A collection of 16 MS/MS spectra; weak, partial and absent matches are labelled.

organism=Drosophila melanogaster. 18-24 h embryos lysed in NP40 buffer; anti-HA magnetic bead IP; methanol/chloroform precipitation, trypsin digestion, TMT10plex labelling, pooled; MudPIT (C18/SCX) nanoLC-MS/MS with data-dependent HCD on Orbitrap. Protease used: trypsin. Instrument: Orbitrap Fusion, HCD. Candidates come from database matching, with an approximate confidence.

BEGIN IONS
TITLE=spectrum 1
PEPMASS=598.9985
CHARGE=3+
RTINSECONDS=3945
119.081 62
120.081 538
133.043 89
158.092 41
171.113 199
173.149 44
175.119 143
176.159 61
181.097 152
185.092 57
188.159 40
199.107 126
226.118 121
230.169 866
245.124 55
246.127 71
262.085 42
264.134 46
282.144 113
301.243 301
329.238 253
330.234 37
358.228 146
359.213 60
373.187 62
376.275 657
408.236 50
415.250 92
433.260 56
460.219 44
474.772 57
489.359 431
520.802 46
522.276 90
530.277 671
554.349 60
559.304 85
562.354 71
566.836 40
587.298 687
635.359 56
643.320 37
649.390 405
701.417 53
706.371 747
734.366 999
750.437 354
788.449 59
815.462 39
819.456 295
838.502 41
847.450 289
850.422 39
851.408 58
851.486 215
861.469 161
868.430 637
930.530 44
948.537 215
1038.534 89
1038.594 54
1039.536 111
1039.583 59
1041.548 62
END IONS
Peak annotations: y1 +K(tmt) = 376.275; y2 +L = 489.359; y3 +C(cam) = 649.390; y4 +T = 750.437; y5 +T = 851.486; y6 +P = 948.537; y6 2+ = 474.772; b1 +(tmt)-Q = 358.228; b2 +G = 415.250; b3 +N(deam) = 530.277; b4 +G = 587.298; b5 +F = 734.366; b6 +I = 847.450; y6-H2O = 930.530; a1 = 330.234; a4 = 559.304; a5 = 706.371; a6 = 819.456; int PT-CO = 171.113; int PT-H2O = 181.097; int PT = 199.107; int TC(cam) = 262.085; immonium F = 120.081; immonium C(cam) = 133.043; whole tag = 230.169
Proposed sequence: (tmt)-QGN(deam)GFIPTTC(cam)LK(tmt)
Probability: 99%
Other possibilities: n/a
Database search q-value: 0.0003
Source protein: Troponin C, isoform 3 (TpnC73F, P47949)
Residues: 102-113
Organism: Drosophila melanogaster
Observed mass: 1793.974 Da

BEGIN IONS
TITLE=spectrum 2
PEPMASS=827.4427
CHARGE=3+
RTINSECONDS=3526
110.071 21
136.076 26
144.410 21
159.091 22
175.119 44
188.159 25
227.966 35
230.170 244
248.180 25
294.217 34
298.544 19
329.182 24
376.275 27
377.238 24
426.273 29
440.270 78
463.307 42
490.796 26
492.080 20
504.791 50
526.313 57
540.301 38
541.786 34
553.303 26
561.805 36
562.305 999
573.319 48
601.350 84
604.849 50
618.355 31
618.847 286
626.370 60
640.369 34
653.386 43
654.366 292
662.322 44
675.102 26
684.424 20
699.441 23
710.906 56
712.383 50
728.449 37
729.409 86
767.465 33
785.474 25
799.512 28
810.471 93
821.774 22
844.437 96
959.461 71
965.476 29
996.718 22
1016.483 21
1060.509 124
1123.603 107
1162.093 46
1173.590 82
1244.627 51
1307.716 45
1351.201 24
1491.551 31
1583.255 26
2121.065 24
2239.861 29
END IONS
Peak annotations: y1 +K(tmt) = 376.275; y3 +N(-nh3)Q = 601.350; y4 +Q = 729.409; y5 +D = 844.437; y6 +D = 959.461; y7 +T = 1060.509; y8 +L = 1173.590; y9 +A = 1244.627; b1 2+ +(tmt)-K(tmt) = 294.217; b3 2+ +YE = 440.270; b4 2+ +E = 504.791; b5 +D = 1123.603; b5 2+ = 562.305; b6 2+ +L = 618.847; b7 +A = 1307.716; b7 2+ = 654.366; b8 2+ +L = 710.906; y4-NH3 = 712.383; b5-H2O 2+ = 553.303; immonium Y = 136.076; whole tag = 230.170
Proposed sequence: (tmt)-K(tmt)YEEDLALTDDQN(-nh3)QK(tmt)
Probability: 55%
Other possibilities: (tmt)-K(tmt)YEEDLALTDDQNQ(-nh3)K(tmt) (15%)
The peaks do not settle the modification site.
Observed mass: 2479.306 Da

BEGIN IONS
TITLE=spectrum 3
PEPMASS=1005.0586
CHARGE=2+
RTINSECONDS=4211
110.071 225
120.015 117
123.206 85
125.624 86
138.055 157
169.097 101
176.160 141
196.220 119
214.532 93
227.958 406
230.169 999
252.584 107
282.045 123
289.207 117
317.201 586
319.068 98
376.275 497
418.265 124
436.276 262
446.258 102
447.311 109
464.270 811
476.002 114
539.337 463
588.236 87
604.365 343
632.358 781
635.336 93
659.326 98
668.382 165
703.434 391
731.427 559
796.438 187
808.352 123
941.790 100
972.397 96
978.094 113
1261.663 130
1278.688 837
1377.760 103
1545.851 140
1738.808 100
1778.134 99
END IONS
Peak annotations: y1 +K(tmt) = 376.275; y2 +Y = 539.337; y3 +Q(deam) = 668.382; y4 +Q = 796.438; y9 = 1278.688; y10 +V = 1377.760; y12 +PA = 1545.851; b1 +(tmt)-S = 317.201; b2 +F = 464.270; b4 +PA = 632.358; b5 +V = 731.427; y9-NH3 = 1261.663; b2-H2O = 446.258; a1 = 289.207; a2 = 436.276; a4 = 604.365; a5 = 703.434; int PA = 169.097; whole tag = 230.169
Proposed sequence: (tmt)-SFPAVPANSLQQ(deam)YK(tmt)
Probability: 98%
Other possibilities: n/a
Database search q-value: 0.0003
Source protein: Vitellogenin-1 (Yp1, P02843)
Residues: 364-377
Organism: Drosophila melanogaster
Observed mass: 2008.103 Da

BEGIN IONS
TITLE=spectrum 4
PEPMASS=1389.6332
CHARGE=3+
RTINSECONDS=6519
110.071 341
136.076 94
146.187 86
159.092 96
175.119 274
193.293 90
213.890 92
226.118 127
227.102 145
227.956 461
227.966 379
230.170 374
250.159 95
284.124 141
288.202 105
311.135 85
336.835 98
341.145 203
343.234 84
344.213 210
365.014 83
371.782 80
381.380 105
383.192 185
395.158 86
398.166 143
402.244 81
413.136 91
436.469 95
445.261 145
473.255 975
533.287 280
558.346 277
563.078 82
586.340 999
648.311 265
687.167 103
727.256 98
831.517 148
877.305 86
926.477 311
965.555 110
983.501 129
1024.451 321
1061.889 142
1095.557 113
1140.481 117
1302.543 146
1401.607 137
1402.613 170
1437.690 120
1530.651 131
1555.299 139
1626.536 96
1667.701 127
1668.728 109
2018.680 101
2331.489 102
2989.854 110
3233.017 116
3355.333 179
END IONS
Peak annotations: y1 +R = 175.119; y2 +L = 288.202; y3 +N = 402.244; y4 +M = 533.287; y5 +D = 648.311; y8 +NFD = 1024.451; y10 +YD = 1302.543; y11 +V = 1401.607; y12 +E = 1530.651; y13 +H = 1667.701; b1 +(tmt)-N = 344.213; b2 +E = 473.255; b3 +I = 586.340; b6 +PQD = 926.477; b7 +G = 983.501; a2 = 445.261; a3 = 558.346; int PQ = 226.118; int EP = 227.102; int PEG = 284.124; int PQD = 341.145; int PEGV = 383.192; int PQDG = 398.166; immonium H = 110.071; immonium Y = 136.076; immonium W = 159.092; whole tag = 230.170; y11 13C = 1402.613
Proposed sequence: (tmt)-NEIPQDGPASMEPEGVIESTWHEVYDNFDDMNLR isolated at M+3
Probability: 90%
Other possibilities: n/a
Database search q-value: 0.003
Observed mass: 4165.878 Da (M+3 peak)

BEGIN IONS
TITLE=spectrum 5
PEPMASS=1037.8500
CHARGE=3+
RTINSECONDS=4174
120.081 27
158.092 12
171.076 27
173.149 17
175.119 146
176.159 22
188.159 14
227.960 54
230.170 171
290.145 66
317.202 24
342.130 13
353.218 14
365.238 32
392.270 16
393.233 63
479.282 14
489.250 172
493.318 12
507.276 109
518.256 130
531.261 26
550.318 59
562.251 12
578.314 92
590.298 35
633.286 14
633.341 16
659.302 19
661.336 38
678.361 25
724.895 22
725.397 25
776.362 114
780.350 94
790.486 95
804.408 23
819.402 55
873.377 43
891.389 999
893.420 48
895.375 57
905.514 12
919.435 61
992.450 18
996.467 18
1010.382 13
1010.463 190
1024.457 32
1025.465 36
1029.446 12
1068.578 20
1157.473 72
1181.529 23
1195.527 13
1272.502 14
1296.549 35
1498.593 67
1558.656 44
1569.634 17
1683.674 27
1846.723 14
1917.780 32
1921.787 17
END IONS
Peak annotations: y5 = 790.486; y6 +D = 905.514; y7 +Y = 1068.578; y11 2+ = 724.895; b3 +(tmt)-GED = 531.261; b7 = 893.420; b8 +M = 1024.457; a8 = 996.467; immonium F = 120.081; whole tag = 230.170; y11 2+ 13C = 725.397; b8 13C = 1025.465
Proposed sequence: (tmt)-GEDGFTGMP(ox)GVQGGAGPP(ox)GIYDP(ox)SLTK(tmt)
Probability: 35%
Other possibilities: n/a
Observed mass: 3110.528 Da

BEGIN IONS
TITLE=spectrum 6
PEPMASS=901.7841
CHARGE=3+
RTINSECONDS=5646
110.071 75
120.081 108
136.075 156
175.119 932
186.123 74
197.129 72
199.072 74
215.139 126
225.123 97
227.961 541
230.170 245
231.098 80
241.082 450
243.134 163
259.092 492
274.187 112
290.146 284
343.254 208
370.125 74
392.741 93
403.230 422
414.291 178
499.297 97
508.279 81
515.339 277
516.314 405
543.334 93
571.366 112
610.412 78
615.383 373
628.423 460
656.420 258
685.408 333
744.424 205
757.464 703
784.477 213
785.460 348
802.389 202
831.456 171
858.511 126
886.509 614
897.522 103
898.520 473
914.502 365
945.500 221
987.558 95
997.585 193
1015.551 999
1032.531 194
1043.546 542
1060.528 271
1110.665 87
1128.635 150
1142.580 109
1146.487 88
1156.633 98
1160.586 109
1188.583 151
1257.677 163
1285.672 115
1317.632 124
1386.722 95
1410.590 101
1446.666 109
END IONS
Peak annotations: y1 +R = 175.119; y2 +D = 290.146; y3 +L = 403.230; y4 +L = 516.314; y5 +V = 615.383; y6 +E = 744.424; y7 +S = 831.456; y8 +N = 945.500; y9 +S(fo) = 1060.528; y10 +Q = 1188.583; y11 +E = 1317.632; y12 +E = 1446.666; b1 +(tmt)-I = 343.254; b2 +A = 414.291; b3 +T = 515.339; b4 +L = 628.423; b5 +E = 757.464; b6 +E = 886.509; b7 +E = 1015.551; b8 +L = 1128.635; b9 +E = 1257.677; b10 +E = 1386.722; b4-H2O = 610.412; a6 = 858.511; a7 = 987.558; int TL-H2O = 197.129; int TL = 215.139; int LE-H2O = 225.123; int EE-CO = 231.098; int EE-H2O = 241.082; int LE = 243.134; int EE = 259.092; whole tag = 230.170
Proposed sequence: (tmt)-IATLEEELEEEQS(fo)NSEVLLDR
Probability: 85%
Other possibilities: n/a
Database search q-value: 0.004
Observed mass: 2702.330 Da

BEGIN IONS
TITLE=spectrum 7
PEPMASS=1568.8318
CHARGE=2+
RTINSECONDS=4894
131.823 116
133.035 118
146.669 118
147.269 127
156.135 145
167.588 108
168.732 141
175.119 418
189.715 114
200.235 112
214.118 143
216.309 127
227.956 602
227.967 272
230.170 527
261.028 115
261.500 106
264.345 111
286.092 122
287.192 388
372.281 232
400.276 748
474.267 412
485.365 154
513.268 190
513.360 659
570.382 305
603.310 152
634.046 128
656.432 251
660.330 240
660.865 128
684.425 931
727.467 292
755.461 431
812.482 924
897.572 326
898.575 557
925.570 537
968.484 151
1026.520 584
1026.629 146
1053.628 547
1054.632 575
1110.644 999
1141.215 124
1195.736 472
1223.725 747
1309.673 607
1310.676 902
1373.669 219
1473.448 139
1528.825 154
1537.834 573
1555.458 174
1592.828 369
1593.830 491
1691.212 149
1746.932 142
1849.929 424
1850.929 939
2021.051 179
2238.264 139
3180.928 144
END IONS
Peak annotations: y1 +R = 175.119; y4 +IGE = 474.267; y5 +E = 603.310; y6 +G = 660.330; y13 = 1373.669; b1 +(tmt)-G = 287.192; b2 +L = 400.276; b3 +L = 513.360; b4 +G = 570.382; b5 +N = 684.425; b6 +A = 755.461; b7 +G = 812.482; b8 +L = 925.570; b9 +Q = 1053.628; b10 +G = 1110.644; b11 +L = 1223.725; y10-CH4SO = 1026.520; y13-CH4SO = 1309.673; y16-CH4SO = 1592.828; y19-CH4SO = 1849.929; a2 = 372.281; a3 = 485.365; a5 = 656.432; a6 = 727.467; a8 = 897.572; a11 = 1195.736; whole tag = 230.170; b9 13C = 1054.632; y13-CH4SO 13C = 1310.676; y16-CH4SO 13C = 1593.830
Proposed sequence: (tmt)-GLLGNAGLQGLP(ox)GSP(ox)GIP(ox)GLP(ox)GM(ox)IGEIGER
Probability: 65%
Other possibilities: n/a
Observed mass: 3135.649 Da

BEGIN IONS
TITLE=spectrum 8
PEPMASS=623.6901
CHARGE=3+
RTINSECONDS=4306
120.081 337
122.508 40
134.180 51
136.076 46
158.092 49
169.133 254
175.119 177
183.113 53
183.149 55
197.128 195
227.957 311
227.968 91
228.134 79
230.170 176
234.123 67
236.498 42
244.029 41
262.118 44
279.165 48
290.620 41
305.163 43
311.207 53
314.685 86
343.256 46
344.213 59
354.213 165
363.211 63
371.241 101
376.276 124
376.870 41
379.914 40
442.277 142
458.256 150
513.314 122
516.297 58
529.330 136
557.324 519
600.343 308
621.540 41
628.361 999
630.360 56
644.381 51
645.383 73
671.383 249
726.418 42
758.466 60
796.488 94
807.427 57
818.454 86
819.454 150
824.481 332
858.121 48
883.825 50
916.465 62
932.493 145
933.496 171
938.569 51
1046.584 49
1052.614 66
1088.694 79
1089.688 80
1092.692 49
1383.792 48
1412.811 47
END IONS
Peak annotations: y1 +R = 175.119; y3 +PV = 371.241; y4 +A = 442.277; y5 +A = 513.314; y6 +S = 600.343; y7 +A = 671.383; y8 +F = 818.454; y9 +N = 932.493; b1 +(tmt)-N = 344.213; b3 +GG = 458.256; b4 +V = 557.324; b5 +A = 628.361; b7 +PV = 824.481; y1-NH3 = 158.092; y3-NH3 = 354.213; a4 = 529.330; a7 = 796.488; int PV-CO = 169.133; int PV = 197.128; int LN = 228.134; int NF-CO = 234.123; int NF = 262.118; immonium F = 120.081; whole tag = 230.170; y9 13C = 933.496
Proposed sequence: (tmt)-NGGVAPVLNFASAAPVR
Probability: 99%
Other possibilities: n/a
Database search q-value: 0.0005
Source protein: RE40518p (TwdlM, Q9VBE2)
Residues: 252-268
Organism: Drosophila melanogaster
Observed mass: 1868.048 Da

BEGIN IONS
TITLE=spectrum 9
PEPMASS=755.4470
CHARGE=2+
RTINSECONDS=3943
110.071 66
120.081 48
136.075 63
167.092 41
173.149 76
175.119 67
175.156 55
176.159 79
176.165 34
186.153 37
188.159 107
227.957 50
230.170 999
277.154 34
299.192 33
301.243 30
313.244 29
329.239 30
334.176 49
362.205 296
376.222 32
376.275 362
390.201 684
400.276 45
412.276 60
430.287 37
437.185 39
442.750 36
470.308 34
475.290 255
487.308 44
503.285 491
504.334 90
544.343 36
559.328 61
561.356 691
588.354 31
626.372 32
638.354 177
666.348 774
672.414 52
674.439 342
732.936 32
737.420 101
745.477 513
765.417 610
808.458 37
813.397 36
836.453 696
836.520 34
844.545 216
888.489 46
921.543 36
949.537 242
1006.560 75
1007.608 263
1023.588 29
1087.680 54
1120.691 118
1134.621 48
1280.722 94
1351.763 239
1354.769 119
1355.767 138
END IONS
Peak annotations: y1 +K(tmt) = 376.275; y2 +Q = 504.334; y3 +G = 561.356; y4 +I = 674.439; y5 +A = 745.477; y6 +V = 844.545; y7 +Y = 1007.608; y8 +I = 1120.691; b1 +(tmt)-C(cam) = 390.201; b2 +I = 503.285; b3 +Y = 666.348; b4 +V = 765.417; b5 +A = 836.453; b6 +I = 949.537; b7 +G = 1006.560; b8 +Q = 1134.621; y2-NH3 = 487.308; a1 = 362.205; a2 = 475.290; a3 = 638.354; a4 = 737.420; a5 = 808.458; a6 = 921.543; int IY = 277.154; int YVA = 334.176; int IYV = 376.222; immonium Y = 136.075; whole tag = 230.170
Proposed sequence: (tmt)-C(cam)IYVAIGQK(tmt)
Probability: 99%
Other possibilities: n/a
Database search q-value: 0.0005
Source protein: ATP synthase subunit alpha, mitochondrial (blw, P35381)
Residues: 243-251
Organism: Drosophila melanogaster
Observed mass: 1508.879 Da

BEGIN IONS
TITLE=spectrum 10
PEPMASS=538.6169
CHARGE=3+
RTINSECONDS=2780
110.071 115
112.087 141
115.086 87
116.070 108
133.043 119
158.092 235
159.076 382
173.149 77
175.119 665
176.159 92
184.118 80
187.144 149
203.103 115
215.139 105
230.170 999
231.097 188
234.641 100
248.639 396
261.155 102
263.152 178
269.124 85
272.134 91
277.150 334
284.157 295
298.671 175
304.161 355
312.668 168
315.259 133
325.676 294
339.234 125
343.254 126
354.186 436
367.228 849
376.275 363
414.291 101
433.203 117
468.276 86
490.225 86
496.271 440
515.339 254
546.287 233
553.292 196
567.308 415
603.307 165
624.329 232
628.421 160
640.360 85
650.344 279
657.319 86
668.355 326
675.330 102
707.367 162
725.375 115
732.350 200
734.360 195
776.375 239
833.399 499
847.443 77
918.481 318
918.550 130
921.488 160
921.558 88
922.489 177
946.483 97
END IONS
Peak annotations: y1 +R = 175.119; y2 +E = 304.161; y3 +E = 433.203; y4 +L = 546.287; y5 +E(cam) = 732.350; y6 +T = 833.399; y7 +I = 946.483; b1 +(tmt)-H = 367.228; b1 2+ = 184.118; b2 +E = 496.271; b2 2+ = 248.639; b3 +A = 567.308; b3 2+ = 284.157; b4 +T = 668.355; y1-NH3 = 158.092; b4-H2O = 650.344; b4-H2O 2+ = 325.676; a1 = 339.234; a2 = 468.276; a4 = 640.360; int TI-CO = 187.144; int TI = 215.139; immonium H = 110.071; immonium R-NH3 = 112.087; whole tag = 230.170
Proposed sequence: (tmt)-HEATITE(cam)LEER
Probability: 30%
Other possibilities: (tmt)-HEATITELE(cam)ER (25%)
The peaks do not settle the modification site.
Observed mass: 1612.829 Da

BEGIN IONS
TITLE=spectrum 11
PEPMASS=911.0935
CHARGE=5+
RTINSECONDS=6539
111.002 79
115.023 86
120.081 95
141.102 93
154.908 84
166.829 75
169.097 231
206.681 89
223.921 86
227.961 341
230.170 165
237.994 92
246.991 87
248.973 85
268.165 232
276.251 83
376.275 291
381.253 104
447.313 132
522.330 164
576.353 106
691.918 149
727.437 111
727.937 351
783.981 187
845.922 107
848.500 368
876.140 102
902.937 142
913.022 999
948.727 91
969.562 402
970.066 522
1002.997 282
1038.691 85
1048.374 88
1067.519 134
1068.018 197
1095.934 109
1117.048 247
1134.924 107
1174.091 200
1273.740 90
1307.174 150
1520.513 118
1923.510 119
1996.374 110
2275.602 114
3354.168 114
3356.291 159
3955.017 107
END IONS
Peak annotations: y1 +K(tmt) = 376.275; y2 +A = 447.313; y3 +E = 576.353; y13 2+ = 902.937; y15 2+ +SL = 1002.997; y16 2+ +E = 1067.519; y17 2+ +V = 1117.048; y21 2+ = 1307.174; b5 2+ = 522.330; b8 2+ +PIE = 691.918; b9 2+ +A = 727.437; b10 2+ +I = 783.981; b11 2+ +E = 848.500; b12 2+ +E = 913.022; b13 2+ +I = 969.562; b19 2+ = 1273.740; int PA-CO = 141.102; int PA = 169.097; int PAV = 268.165; int IPAV = 381.253; whole tag = 230.170; b9 2+ 13C = 727.937; b13 2+ 13C = 970.066; y16 2+ 13C = 1068.018
Proposed sequence: (tmt)-IEDVK(tmt)PIEAIEEIPAVIVESLDQSRPQEMQEEAK(tmt) isolated at M+1
Probability: 90%
Other possibilities: n/a
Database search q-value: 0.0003
Source protein: LP10131p (Dmel\CG12009, Q9VZR6)
Residues: 380-413
Organism: Drosophila melanogaster
Observed mass: 4550.431 Da (M+1 peak)

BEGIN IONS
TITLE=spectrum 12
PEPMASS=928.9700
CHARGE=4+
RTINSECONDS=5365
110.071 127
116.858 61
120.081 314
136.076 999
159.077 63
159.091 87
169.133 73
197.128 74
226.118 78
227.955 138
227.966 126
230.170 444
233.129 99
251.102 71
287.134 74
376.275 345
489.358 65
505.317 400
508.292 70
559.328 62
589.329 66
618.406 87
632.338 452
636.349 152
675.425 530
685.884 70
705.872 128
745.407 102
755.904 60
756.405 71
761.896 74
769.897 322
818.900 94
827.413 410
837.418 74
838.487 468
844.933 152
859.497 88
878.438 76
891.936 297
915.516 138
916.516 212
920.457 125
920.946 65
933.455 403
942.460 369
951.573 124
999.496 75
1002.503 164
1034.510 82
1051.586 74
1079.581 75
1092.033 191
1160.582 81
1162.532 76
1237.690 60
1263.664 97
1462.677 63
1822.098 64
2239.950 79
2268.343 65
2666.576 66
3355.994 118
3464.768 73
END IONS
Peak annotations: y1 +K(tmt) = 376.275; y2 +E = 505.317; y3 +L = 618.406; y4 +G = 675.425; y5 +Y = 838.487; y6 +L = 951.573; y9 +TGQ = 1237.690; b8 = 1263.664; b8 2+ = 632.338; b9 2+ +F = 705.872; b10 2+ +Q = 769.897; b11 2+ +D = 827.413; b12 2+ +E = 891.936; b13 2+ +T = 942.460; b15 2+ +IA = 1034.510; b16 2+ +D = 1092.033; y11-H2O 2+ = 756.405; b11-NH3 2+ = 818.900; b13-H2O 2+ = 933.455; int TG = 159.077; int TGQ = 287.134; immonium F = 120.081; immonium Y = 136.076; whole tag = 230.170
Proposed sequence: (tmt)-FRPNIYQDFQDETIADYETGQLYGLEK(tmt) isolated at M+1
Probability: 99%
Other possibilities: n/a
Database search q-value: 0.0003
Observed mass: 3711.851 Da (M+1 peak)

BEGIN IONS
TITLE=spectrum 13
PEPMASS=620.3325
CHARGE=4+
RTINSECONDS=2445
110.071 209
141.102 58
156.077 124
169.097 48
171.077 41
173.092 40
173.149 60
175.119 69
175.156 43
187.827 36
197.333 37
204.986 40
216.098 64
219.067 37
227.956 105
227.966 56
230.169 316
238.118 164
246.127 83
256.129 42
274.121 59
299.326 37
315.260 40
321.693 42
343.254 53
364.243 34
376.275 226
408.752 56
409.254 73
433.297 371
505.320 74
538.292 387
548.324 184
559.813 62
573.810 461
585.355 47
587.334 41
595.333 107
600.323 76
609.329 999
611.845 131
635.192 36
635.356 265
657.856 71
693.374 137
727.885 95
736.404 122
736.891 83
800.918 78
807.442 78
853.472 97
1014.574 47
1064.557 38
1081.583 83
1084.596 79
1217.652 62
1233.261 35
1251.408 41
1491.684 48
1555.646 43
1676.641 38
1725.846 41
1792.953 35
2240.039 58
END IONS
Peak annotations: y1 +K(tmt) = 376.275; y2 +G = 433.297; y3 +D = 548.324; y4 +S = 635.356; y5 +T = 736.404; y6 +A = 807.442; b3 2+ +(tmt)-NK(tmt)N(deam) = 408.752; b6 2+ +GSD = 538.292; b7 2+ +A = 573.810; b8 +A = 1217.652; b8 2+ = 609.329; b9 2+ +P = 657.856; b10 2+ +A = 693.374; b11 2+ +S = 736.891; b13 2+ +AG = 800.918; b8-H2O 2+ = 600.323; b11-H2O 2+ = 727.885; int AP-CO = 141.102; int AP = 169.097; int AT = 173.092; int SAG = 216.098; int PAS-H2O = 238.118; int PAS = 256.129; whole tag = 230.169
Proposed sequence: (tmt)-NK(tmt)N(deam)GSDAAPASAGAATSDGK(tmt)
Probability: 85%
Other possibilities: (tmt)-N(deam)K(tmt)NGSDAAPASAGAATSDGK(tmt) (15%)
The peaks do not settle the modification site.
Source protein: Coronin (coro, A0A0B4KEJ7)
Residues: 496-515
Organism: Drosophila melanogaster
Observed mass: 2477.301 Da

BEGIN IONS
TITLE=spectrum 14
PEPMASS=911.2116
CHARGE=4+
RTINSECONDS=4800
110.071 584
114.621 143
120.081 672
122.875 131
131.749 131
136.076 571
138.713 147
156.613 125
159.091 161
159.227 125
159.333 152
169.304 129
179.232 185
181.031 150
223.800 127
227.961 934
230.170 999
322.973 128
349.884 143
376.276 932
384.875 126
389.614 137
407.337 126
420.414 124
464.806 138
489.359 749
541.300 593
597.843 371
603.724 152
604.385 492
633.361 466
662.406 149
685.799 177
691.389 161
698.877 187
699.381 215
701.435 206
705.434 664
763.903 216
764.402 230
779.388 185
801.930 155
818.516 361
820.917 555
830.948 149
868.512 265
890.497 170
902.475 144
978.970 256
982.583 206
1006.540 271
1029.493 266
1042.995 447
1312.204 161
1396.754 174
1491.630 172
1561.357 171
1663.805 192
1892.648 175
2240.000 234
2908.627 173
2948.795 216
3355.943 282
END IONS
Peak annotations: y1 +K(tmt) = 376.276; y2 +L = 489.359; y3 +D = 604.385; y4 +T = 705.434; y5 +L = 818.516; b8 2+ = 541.300; b9 2+ +L = 597.843; b10 2+ +A = 633.361; b11 +M = 1396.754; b11 2+ = 698.877; b13 2+ +ED = 820.917; b17 2+ = 1042.995; immonium F = 120.081; immonium Y = 136.076; whole tag = 230.170; b11 2+ 13C = 699.381
Proposed sequence: (tmt)-RPNVPSSNLAMEDEEGEVFNNTYLTDLK(tmt) isolated at M+1
Probability: 85%
Other possibilities: n/a
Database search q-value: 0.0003
Source protein: Mushroom body defect, isoform H (mud, Q8IR55)
Residues: 1990-2017
Organism: Drosophila melanogaster
Observed mass: 3640.817 Da (M+1 peak)

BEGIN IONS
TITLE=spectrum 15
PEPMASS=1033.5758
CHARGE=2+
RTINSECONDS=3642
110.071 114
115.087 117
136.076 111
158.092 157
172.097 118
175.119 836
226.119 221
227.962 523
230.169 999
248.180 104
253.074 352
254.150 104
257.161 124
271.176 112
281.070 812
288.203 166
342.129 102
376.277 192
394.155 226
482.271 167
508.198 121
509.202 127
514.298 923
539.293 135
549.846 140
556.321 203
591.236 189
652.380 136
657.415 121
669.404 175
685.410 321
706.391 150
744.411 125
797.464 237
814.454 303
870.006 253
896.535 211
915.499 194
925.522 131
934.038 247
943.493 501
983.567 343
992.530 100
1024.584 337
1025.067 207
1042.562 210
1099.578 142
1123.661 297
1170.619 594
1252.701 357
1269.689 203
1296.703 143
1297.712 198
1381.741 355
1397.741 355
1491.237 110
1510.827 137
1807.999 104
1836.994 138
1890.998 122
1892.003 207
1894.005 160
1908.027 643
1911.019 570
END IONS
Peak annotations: y1 +R = 175.119; y5 = 556.321; y6 +L = 669.404; y7 +Q = 797.464; y8 +V = 896.535; y9 +Q = 1024.584; y10 +V = 1123.661; y11 +E = 1252.701; y12 +E = 1381.741; b3 +(tmt)-VQK(succ) = 685.410; b4 +E = 814.454; b5 +E = 943.493; b6 +V = 1042.562; b7 +Q = 1170.619; b8 +V = 1269.689; b9 +Q = 1397.741; b10 +L = 1510.827; y1-NH3 = 158.092; y2-NH3 = 257.161; y4-NH3 = 482.271; y5-NH3 = 539.293; y6-NH3 = 652.380; a3 = 657.415; a5 = 915.499; prec-NH3 2+ = 1025.067; int PQ = 226.119; whole tag = 230.169
Proposed sequence: (tmt)-VQK(succ)EEVQVQLGPQVR
Probability: 90%
Other possibilities: n/a
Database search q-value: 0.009
Source protein: Small ribosomal subunit protein uS11A (RpS14a, C0HKA0)
Residues: 8-22
Organism: Drosophila melanogaster
Observed mass: 2065.137 Da

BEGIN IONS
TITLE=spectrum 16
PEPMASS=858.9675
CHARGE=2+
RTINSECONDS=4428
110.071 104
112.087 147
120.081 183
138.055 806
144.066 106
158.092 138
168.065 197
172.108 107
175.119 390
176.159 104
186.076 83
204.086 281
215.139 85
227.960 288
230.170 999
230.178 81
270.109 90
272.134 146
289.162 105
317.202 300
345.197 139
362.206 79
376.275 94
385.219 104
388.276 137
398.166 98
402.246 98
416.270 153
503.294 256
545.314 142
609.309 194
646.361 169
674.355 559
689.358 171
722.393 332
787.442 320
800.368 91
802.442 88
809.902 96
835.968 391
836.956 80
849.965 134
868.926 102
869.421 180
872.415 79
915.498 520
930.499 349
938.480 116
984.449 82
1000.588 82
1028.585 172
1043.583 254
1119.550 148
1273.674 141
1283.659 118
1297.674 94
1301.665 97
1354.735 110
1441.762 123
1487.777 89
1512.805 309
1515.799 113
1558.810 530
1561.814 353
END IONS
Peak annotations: y1 +R = 175.119; y3 +GG = 289.162; y4 +L = 402.246; y5 +T = 503.294; y7 +GE = 689.358; y8 +I = 802.442; y10 +AG = 930.499; y11 +L = 1043.583; y13 +T(fo)E = 1301.665; b1 +(tmt)-S = 317.202; b2 +V = 416.270; b3 +T(fo) = 545.314; b4 +E = 674.355; b5 +L = 787.442; b7 +AG = 915.498; b8 +I = 1028.585; y1-NH3 = 158.092; y3-NH3 = 272.134; y4-NH3 = 385.219; y13-H2O = 1283.659; b11-H2O = 1297.674; a2 = 388.276; a4 = 646.361; a8 = 1000.588; prec-H2O 2+ = 849.965; immonium R-NH3 = 112.087; whole tag = 230.170
Proposed sequence: (tmt)-SVT(fo)ELAGIGETLGGR
Probability: 85%
Other possibilities: n/a
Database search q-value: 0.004
Source protein: Barrier-to-autointegration factor (baf, Q9VLU0)
Residues: 20-34
Organism: Drosophila melanogaster
Observed mass: 1715.920 Da